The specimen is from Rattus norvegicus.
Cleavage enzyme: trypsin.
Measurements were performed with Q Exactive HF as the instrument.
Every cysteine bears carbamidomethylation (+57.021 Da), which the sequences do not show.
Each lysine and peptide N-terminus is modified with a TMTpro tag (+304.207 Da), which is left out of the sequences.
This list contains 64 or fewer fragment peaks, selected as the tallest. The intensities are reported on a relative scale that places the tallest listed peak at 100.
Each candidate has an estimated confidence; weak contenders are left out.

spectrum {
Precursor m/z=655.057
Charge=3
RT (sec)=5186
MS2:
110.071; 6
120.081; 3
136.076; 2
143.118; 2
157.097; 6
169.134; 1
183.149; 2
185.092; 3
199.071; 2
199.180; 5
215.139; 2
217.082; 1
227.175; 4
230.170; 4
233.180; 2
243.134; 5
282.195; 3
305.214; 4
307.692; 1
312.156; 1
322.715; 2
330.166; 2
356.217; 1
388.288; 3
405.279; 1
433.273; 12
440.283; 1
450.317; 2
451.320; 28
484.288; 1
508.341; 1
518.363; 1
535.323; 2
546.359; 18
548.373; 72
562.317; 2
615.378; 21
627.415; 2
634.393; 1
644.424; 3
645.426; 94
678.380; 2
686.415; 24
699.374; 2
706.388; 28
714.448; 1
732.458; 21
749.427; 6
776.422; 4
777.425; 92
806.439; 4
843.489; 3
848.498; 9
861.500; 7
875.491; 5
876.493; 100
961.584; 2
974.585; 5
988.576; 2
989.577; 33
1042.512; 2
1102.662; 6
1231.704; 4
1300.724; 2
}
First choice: QICAVILESPPK (firm)
Modifications: only the fixed ones
Molecular formula: C76[13C]14H153N17[15N]4O24S
Monoisotopic mass: 1962.1469 Da
Cleavages seen: 11 of 11
Source protein: Poly(rC) binding protein 4 (Pcbp4, A0A8I5ZYH1)
Residues: 165-176
Protein's organism: Rattus norvegicus
Order not shown by the fragments: none
Peaks accounted for: y1 = 451.32, y2 = 548.37, y3 = 645.43, y4 = 732.46, y5 = 861.50, y6 = 974.59, b1 = 433.27, b2 = 546.36, b3 = 706.39, b4 = 777.43, b5 = 876.49, b6 = 989.58, b7 = 1102.66, b8 = 1231.70, y3-H2O = 627.42, y4-H2O = 714.45, y5-H2O = 843.49, b9-H2O = 1300.72, a1 = 405.28, a2 = 518.36, a4 = 749.43, a5 = 848.50, a6 = 961.58, SP-CO internal = 157.10, SP internal = 185.09, ES-H2O internal = 199.07, IL-CO internal = 199.18, LE-CO internal = 215.14, ES internal = 217.08, IL internal = 227.18, LE internal = 243.13, LES-H2O internal = 312.16, LES internal = 330.17, ILE internal = 356.22, intact tag = 305.21